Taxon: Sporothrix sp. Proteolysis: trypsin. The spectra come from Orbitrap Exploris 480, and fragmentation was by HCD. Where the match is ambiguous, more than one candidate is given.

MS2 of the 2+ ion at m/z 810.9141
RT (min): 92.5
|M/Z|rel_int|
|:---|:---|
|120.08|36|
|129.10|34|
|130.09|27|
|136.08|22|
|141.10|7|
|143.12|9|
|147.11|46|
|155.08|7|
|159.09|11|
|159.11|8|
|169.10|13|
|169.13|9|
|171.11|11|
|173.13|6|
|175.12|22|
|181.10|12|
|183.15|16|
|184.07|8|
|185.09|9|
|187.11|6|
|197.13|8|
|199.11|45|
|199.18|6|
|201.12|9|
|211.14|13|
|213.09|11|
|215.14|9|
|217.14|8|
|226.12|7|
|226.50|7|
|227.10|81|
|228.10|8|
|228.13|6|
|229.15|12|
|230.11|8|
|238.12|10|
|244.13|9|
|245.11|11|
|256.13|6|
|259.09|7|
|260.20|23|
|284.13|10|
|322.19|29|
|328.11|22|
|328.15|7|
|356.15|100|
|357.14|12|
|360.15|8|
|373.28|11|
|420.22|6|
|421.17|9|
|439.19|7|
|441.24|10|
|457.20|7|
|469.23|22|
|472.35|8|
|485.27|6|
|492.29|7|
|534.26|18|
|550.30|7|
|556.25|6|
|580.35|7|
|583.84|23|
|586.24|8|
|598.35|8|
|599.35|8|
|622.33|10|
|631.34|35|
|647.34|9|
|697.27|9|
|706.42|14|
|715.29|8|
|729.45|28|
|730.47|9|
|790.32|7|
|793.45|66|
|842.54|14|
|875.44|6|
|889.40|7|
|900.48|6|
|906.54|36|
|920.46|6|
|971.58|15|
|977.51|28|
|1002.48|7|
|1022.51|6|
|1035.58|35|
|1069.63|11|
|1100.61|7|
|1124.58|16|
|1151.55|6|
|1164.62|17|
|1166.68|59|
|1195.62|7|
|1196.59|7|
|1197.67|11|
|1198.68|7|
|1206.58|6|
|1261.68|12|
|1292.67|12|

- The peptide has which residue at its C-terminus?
  K (lysine).

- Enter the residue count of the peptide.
  Residues: 14.

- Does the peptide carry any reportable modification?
  Yes. To report: cyclisation to pyroglutamate on the N-terminus and oxidation on M10.

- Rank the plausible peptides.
  [Gln->pyro-Glu]-QFTPEEISSM[Oxidation]VLIK
Assignment confidence: near certain, 99%

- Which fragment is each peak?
  120.08 is immonium F, 129.10 is y1-H2O, 130.09 is y1-NH3, 147.11 is y1, 260.20 is y2, 328.15 is TPE internal, 356.15 is PEE internal, 373.28 is y3, 421.17 is SSM[Oxidation]V internal, 439.19 is b4-H2O, 457.20 is TPEE internal, 469.23 is PEEI internal, 472.35 is y4, 622.33 is y11-H2O++, 631.34 is y11++, 697.27 is b6-H2O, 706.42 is y6, 715.29 is b6, 729.45 is y7-CH4SO, 793.45 is y7, 842.54 is y8-CH4SO, 906.54 is y8, 971.58 is y9-CH4SO, 1035.58 is y9, 1100.61 is y10-CH4SO, 1164.62 is y10, 1261.68 is y11

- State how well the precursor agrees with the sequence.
  The expected m/z is 810.9131, making the error +1.2 ppm.